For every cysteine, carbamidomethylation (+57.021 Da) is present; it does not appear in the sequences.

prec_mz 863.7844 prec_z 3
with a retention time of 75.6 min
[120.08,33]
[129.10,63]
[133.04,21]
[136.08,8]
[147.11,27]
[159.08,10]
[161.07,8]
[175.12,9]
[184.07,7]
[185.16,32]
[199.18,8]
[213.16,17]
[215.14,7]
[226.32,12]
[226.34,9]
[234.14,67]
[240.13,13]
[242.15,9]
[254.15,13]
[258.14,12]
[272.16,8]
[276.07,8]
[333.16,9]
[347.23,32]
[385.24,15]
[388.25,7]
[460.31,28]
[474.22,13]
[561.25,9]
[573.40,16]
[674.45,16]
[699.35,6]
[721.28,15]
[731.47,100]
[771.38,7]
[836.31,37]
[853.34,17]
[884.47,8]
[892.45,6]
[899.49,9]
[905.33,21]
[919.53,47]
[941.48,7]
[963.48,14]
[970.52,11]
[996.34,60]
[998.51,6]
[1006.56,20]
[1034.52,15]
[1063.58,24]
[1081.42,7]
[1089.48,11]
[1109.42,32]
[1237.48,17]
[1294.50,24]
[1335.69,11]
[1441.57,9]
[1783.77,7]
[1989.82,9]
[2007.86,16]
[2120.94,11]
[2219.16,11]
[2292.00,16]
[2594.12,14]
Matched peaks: 147.11 is y1 +K, 388.25 is y3 +LQ, 892.45 is y7, 963.48 is y8 +A, 1034.52 is y9 +A, 213.16 is b2 +VL, 129.10 is y1-H2O, 258.14 is y2-NH3, 899.49 is y8-CH4SO, 970.52 is y9-CH4SO, 185.16 is a2
Best hit: VLTEEEKKELENLAAM(+15.99)DLELQK
Reliability: fairly high
Modifications: oxidation on M16; Error: +2.3 ppm; Bonds covered: 6 of 21; Species: Rattus norvegicus
Probably mixed in: KESESCDCLQGFQLTHSLGGGTGSGMGTLLISK, 4+, precursor 864.66. Ions: 234.14 is y2, 347.23 is y3, 460.31 is y4, 474.22 is b4, 561.25 is b5, 573.40 is y5, 674.45 is y6, 721.28 is b6, 731.47 is y7, 836.31 is b7, 919.53 is y9, 996.34 is b8, 1006.56 is y10, 1063.58 is y11, 1109.42 is b9, 1237.48 is b10, 1294.50 is b11, 1335.69 is y15, 1441.57 is b12, 1783.77 is b15, 2007.86 is b17, 2120.94 is b18, 2219.16 is y23, 2292.00 is b21, 2594.12 is b25

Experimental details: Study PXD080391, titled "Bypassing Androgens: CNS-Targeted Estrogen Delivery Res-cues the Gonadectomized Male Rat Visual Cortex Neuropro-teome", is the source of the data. Species of origin: Rattus norvegicus. Experimental condition: strain: Brown Norway; material: visual cortex; treatment: orchiectomy. Proteins were cut into peptides with trypsin. Instrument used: Orbitrap Exploris 480.